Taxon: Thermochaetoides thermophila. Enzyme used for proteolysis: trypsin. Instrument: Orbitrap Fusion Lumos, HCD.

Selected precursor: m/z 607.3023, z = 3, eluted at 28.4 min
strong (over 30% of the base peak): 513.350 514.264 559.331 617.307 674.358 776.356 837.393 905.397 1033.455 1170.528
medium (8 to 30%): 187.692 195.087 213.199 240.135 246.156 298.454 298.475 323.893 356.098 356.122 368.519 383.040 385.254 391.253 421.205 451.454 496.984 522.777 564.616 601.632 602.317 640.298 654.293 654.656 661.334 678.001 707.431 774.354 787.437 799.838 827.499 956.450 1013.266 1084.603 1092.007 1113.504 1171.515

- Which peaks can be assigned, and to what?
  [(514.264, "b4"), (522.777, "y8²⁺"), (559.331, "y4"), (601.632, "p-NH3³⁺"), (661.334, "b5"), (674.358, "y5"), (776.356, "b6"), (787.437, "y6"), (837.393, "b13²⁺"), (905.397, "b7"), (1033.455, "b8")]

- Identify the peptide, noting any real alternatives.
  RLEDFDEQIDQRQK
Estimated confidence: high

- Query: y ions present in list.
  y4, y5, y6 and y8.

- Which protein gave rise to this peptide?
  Uncharacterized protein (CTHT_0038100, G0S8A2, Chaetomium thermophilum), residues 17 to 30.

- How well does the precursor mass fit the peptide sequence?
  Expected m/z 607.3026; deviation -0.5 ppm.